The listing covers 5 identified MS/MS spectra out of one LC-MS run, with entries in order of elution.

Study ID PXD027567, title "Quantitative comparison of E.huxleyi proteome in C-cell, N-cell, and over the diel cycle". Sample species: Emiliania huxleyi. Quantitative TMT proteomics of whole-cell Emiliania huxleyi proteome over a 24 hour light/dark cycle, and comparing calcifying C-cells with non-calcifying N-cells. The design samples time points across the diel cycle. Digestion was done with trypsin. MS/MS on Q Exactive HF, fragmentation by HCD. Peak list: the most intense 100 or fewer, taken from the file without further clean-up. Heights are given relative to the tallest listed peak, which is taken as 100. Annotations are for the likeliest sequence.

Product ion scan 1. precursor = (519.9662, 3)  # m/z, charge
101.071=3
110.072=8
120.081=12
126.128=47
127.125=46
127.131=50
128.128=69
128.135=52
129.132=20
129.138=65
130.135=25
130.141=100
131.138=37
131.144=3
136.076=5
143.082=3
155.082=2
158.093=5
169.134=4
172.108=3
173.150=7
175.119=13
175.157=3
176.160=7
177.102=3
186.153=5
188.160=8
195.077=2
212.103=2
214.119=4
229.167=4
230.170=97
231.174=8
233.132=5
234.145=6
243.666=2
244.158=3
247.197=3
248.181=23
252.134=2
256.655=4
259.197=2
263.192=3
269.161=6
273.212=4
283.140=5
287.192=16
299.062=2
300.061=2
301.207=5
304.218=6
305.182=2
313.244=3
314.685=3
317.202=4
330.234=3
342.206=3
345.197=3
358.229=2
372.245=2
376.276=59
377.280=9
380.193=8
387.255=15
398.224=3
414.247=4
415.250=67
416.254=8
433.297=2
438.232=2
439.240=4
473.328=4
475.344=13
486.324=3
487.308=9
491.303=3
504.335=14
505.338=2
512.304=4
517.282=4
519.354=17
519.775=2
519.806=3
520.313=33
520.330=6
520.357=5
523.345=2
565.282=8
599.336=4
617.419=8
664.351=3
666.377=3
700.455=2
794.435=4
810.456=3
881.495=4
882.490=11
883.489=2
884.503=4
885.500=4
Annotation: 376.276 y1 +K[TMT6plex]; 504.335 y2 +Q; 617.419 y3 +L; 287.192 b1 +[TMT6plex]-G; 415.250 b2 +Q; 512.304 b3 +P; 666.377 b5 +PG; 794.435 b6 +Q; 486.324 y2-H2O; 487.308 y2-NH3; 244.158 y2-NH3 2+; 700.455 y4-CH4SO; 398.224 b2-NH3; 259.197 a1; 387.255 a2; 252.134 int. PPG; 283.140 int. PGQ; 380.193 int. QPPG; 101.071 imm Q; 230.170 cleaved tag; 126.128 reporter; 127.125 reporter; 127.131 reporter; 128.128 reporter; 128.135 reporter; 129.132 reporter; 129.138 reporter; 130.135 reporter; 130.141 reporter; 131.138 reporter; 131.144 reporter; 231.174 cleaved tag M+1; 377.280 y1 M+1; 416.254 b2 M+1; 505.338 y2 M+1
Best match: [TMT6plex]-GQPPGQM[Oxidation]LQK[TMT6plex]
Confidence: confident, 99%

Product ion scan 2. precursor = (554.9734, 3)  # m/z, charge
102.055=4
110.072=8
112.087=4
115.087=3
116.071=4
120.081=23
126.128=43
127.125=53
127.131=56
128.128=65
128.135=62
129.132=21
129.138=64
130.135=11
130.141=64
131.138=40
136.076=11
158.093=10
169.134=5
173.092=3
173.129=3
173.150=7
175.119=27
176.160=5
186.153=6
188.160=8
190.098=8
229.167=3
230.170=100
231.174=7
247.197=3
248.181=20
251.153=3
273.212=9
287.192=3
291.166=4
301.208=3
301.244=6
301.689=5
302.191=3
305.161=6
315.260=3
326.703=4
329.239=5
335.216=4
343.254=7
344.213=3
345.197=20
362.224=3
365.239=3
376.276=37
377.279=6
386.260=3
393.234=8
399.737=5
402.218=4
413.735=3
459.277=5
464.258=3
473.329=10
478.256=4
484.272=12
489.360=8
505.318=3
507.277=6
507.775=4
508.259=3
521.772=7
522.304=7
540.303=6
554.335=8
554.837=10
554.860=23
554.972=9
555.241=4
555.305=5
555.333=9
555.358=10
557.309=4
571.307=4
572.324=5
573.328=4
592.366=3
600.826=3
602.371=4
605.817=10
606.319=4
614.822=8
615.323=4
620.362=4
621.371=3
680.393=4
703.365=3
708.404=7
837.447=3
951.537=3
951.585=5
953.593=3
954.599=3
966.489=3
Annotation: 175.119 y1 +R; 522.304 y4 +SLF; 708.404 y6 +SV; 837.447 y7 +E; 966.489 y8 +E; 345.197 b1 +[TMT6plex]-D; 251.153 b2 2+ +R; 413.735 b5 2+ +PVE; 478.256 b6 2+ +E; 521.772 b7 2+ +S; 571.307 b8 2+ +V; 614.822 b9 2+ +S; 158.093 y1-NH3; 305.161 y2-NH3; 484.272 b2-NH3; 291.166 b3-NH3 2+; 680.393 b4-NH3; 605.817 b9-H2O 2+; 554.972 precursor 3+; 102.055 imm E; 112.087 imm R-NH3; 120.081 imm F; 230.170 cleaved tag; 126.128 reporter; 127.125 reporter; 127.131 reporter; 128.128 reporter; 128.135 reporter; 129.132 reporter; 129.138 reporter; 130.135 reporter; 130.141 reporter; 131.138 reporter; 231.174 cleaved tag M+1; 555.305 precursor 3+ M+1; 606.319 b9-H2O 2+ M+1; 615.323 b9 2+ M+1
Best match: [TMT6plex]-DRPVEESVSLFR
Confidence: confident, 99%

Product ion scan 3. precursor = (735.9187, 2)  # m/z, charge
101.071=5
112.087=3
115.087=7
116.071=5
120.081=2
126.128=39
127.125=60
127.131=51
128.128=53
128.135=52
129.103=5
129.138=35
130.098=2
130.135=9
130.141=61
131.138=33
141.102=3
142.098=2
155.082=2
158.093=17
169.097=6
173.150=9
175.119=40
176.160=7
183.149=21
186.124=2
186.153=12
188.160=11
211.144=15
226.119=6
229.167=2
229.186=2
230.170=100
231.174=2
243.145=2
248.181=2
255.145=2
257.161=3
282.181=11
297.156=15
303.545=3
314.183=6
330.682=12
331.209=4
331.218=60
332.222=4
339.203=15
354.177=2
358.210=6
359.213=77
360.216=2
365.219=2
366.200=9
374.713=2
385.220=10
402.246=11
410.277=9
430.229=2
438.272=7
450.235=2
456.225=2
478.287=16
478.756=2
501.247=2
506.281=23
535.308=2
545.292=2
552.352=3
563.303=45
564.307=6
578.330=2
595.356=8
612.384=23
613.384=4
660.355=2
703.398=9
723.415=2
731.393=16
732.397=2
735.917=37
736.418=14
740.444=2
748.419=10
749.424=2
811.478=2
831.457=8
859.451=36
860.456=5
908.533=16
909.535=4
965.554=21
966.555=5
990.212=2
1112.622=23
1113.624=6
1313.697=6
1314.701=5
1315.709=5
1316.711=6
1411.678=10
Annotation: 175.119 y1 +R; 331.209 y3 +GV; 402.246 y4 +A; 612.384 y6 +PL; 740.444 y7 +Q; 811.478 y8 +A; 908.533 y9 +P; 965.554 y10 +G; 1112.622 y11 +F; 359.213 b1 +[TMT6plex]-E; 506.281 b2 +F; 563.303 b3 +G; 660.355 b4 +P; 731.393 b5 +A; 859.451 b6 +Q; 158.093 y1-NH3; 257.161 y2-NH3; 314.183 y3-NH3; 385.220 y4-NH3; 595.356 y6-NH3; 723.415 y7-NH3; 545.292 b3-H2O; 331.218 a1; 478.287 a2; 535.308 a3; 703.398 a5; 831.457 a6; 735.917 precursor 2+; 141.102 int. PA-CO; 155.082 int. GP; 169.097 int. PA; 183.149 int. PL-CO; 211.144 int. PL; 226.119 int. QP; 282.181 int. PLA; 297.156 int. PAQ; 339.203 int. QPL; 354.177 int. GPAQ; 438.272 int. PLAGV; 578.330 int. PAQPLA; 101.071 imm Q; 112.087 imm R-NH3; 120.081 imm F; 230.170 cleaved tag; 126.128 reporter; 127.125 reporter; 127.131 reporter; 128.128 reporter; 128.135 reporter; 129.138 reporter; 130.135 reporter; 130.141 reporter; 131.138 reporter; 231.174 cleaved tag M+1; 332.222 a1 M+1; 360.216 b1 M+1; 564.307 b3 M+1; 613.384 y6 M+1; 732.397 b5 M+1; 736.418 precursor 2+ M+1; 860.456 b6 M+1; 909.535 y9 M+1; 966.555 y10 M+1; 1113.624 y11 M+1
Best match: [TMT6plex]-EFGPAQPLAGVR
Confidence: confident, 99%

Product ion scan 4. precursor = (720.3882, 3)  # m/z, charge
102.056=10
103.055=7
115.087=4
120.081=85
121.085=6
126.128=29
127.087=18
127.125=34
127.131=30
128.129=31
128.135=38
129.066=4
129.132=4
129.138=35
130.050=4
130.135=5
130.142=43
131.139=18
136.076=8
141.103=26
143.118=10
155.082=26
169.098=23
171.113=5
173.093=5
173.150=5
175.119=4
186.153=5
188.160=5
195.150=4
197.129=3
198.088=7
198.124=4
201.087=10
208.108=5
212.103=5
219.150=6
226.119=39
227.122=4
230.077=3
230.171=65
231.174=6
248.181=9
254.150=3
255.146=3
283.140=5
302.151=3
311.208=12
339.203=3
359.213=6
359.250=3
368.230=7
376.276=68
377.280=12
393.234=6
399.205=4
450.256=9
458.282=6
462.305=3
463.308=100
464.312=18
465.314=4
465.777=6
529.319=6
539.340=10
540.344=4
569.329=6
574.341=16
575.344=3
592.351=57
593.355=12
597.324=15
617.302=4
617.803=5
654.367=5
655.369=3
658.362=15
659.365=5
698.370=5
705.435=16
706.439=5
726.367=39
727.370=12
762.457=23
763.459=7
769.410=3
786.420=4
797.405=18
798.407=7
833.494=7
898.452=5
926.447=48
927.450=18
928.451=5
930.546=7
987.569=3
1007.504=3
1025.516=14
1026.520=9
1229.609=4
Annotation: 376.276 y1 +K[TMT6plex]; 463.308 y2 +S; 592.351 y3 +E; 705.435 y4 +L; 762.457 y5 +G; 833.494 y6 +A; 930.546 y7 +P; 465.777 y7 2+; 987.569 y8 +G; 393.234 b1 +[TMT6plex]-Y; 450.256 b2 +G; 597.324 b3 +F; 726.367 b4 +E; 797.405 b5 +A; 926.447 b6 +E; 1025.516 b7 +V; 1229.609 b9 +FG; 359.250 y1-NH3; 574.341 y3-H2O; 1007.504 b7-H2O; 569.329 a3; 698.370 a4; 769.410 a5; 898.452 a6; 127.087 int. GP-CO; 129.066 int. AG; 141.103 int. PA-CO; 143.118 int. GL-CO; 155.082 int. GP; 169.098 int. PA; 171.113 int. GL; 173.093 int. EA-CO; 201.087 int. EA; 226.119 int. GPA; 283.140 int. GPAG; 302.151 int. FGP; 339.203 int. PAGL; 102.056 imm E; 120.081 imm F; 136.076 imm Y; 230.171 cleaved tag; 126.128 reporter; 127.125 reporter; 127.131 reporter; 128.129 reporter; 128.135 reporter; 129.132 reporter; 129.138 reporter; 130.135 reporter; 130.142 reporter; 131.139 reporter; 121.085 imm F M+1; 227.122 int. GPA M+1; 231.174 cleaved tag M+1; 377.280 y1 M+1; 464.312 y2 M+1; 465.314 y2 M+2; 575.344 y3-H2O M+1; 593.355 y3 M+1; 706.439 y4 M+1; 727.370 b4 M+1; 763.459 y5 M+1; 798.407 b5 M+1; 927.450 b6 M+1; 928.451 b6 M+2; 1026.520 b7 M+1
Best match: [TMT6plex]-YGFEAEVFGPAGLESK[TMT6plex]
Confidence: confident, 99%

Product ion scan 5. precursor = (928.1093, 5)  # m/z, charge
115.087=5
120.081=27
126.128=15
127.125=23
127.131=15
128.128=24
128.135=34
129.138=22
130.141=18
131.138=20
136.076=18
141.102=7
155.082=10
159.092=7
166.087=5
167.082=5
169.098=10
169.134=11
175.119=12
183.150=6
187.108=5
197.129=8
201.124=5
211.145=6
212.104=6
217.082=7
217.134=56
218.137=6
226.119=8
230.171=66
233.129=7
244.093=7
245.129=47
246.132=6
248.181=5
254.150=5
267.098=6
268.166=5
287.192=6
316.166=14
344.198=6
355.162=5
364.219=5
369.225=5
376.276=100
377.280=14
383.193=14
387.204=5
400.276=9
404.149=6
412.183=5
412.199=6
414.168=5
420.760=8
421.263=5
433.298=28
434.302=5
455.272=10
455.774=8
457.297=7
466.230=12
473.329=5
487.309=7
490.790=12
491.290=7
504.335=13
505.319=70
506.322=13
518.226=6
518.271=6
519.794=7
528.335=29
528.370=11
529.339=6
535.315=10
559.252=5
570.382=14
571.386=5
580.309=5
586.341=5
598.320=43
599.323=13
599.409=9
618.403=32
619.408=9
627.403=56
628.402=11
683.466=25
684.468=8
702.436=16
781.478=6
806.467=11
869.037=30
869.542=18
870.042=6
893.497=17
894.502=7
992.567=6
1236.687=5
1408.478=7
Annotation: 376.276 y1 +K[TMT6plex]; 505.319 y2 +E; 618.403 y3 +L; 806.467 y5 +GM; 893.497 y6 +S; 992.567 y7 +V; 1236.687 y9 +PF; 287.192 b1 +[TMT6plex]-G; 400.276 b2 +L; 528.335 b3 +Q; 627.403 b4 +V; 781.478 b6 +PG; 869.037 b13 2+; 487.309 y2-H2O; 599.409 a4; 244.093 int. AGD; 254.150 int. VPG; 268.166 int. PGL; 316.166 int. APF; 344.198 int. PFV; 383.193 int. PGLD; 387.204 int. APFA; 518.226 int. PYAGE; 528.370 int. GIK[TMT6plex]; 559.252 int. PFAAGD; 120.081 imm F; 136.076 imm Y; 230.171 cleaved tag; 126.128 reporter; 127.125 reporter; 127.131 reporter; 128.128 reporter; 128.135 reporter; 129.138 reporter; 130.141 reporter; 131.138 reporter; 377.280 y1 M+1; 506.322 y2 M+1; 529.339 b3 M+1; 619.408 y3 M+1; 628.402 b4 M+1; 869.542 b13 2+ M+1; 870.042 b13 2+ M+2; 894.502 y6 M+1
Best match: [TMT6plex]-GLQVPGLDTVGIK[TMT6plex]PYAGEVM[Oxidation]APFAAGDASLPFVSGMLEK[TMT6plex]
Confidence: fairly confident, 90%
Organism: Emiliania huxleyi